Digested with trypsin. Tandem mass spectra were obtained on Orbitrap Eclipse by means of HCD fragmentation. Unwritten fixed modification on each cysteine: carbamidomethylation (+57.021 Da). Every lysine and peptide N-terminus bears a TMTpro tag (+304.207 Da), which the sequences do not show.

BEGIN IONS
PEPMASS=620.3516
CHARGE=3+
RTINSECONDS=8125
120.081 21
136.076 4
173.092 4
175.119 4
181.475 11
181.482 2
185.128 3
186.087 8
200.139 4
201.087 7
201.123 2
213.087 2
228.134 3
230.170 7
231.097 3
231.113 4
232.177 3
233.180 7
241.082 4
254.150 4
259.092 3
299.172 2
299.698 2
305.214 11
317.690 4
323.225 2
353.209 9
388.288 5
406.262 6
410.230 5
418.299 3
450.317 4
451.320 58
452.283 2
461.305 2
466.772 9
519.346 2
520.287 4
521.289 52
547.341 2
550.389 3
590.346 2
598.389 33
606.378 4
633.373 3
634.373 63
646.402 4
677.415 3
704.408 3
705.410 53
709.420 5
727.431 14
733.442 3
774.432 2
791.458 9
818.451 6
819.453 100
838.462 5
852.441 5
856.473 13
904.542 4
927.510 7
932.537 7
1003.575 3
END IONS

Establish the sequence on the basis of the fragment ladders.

The neutral mass calculated from the precursor m/z 620.3516 and charge 3+ is 1858.033 Da.

y series, reading in from the C-terminus, initial value water plus a proton (19.018):
y1 451.320: +432.302 = K(+304.21)
y2 598.389: +147.069 = F
y3 727.431: +129.042 = E
y4 856.473: +129.042 = E
y5 927.510: +71.037 = A
How far from the last y ion to MH+? 931.53 = residues left unassigned

b series | from N-terminus | start H+ (1.007):
b1 406.262: +405.255 = T with the terminal +304.21
b2 521.289: +115.027 = D
b3 634.373: +113.084 = L/I
b4 705.410: +71.037 = A
b5 819.453: +114.043 = N
b6 932.537: +113.084 = L/I
b7 1003.575: +71.038 = A

TDIANLAEEFK is the matched peptide, and its calculated mass is 1858.033 Da. These steps cannot tell L from I.

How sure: very high, 99%
Peak assignments:
120.081	imm. F
173.092	int(AE-CO)
185.128	int(IA)
186.087	int(AN)
200.139	int(NL-CO)
201.087	int(AE)
228.134	int(NL)
231.097	int(EE-CO)
241.082	int(EE-H2O)
259.092	int(EE)
299.172	int(IAN)
299.698	y(2)(2+)
305.214	intact tag
406.262	b(1)
451.320	y(1)
521.289	b(2)
598.389	y(2)
606.378	a(3)
634.373	b(3)
677.415	a(4)
705.410	b(4)
709.420	y(3)-H2O
727.431	y(3)
791.458	a(5)
819.453	b(5)
838.462	y(4)-H2O
856.473	y(4)
904.542	a(6)
927.510	y(5)
932.537	b(6)
1003.575	b(7)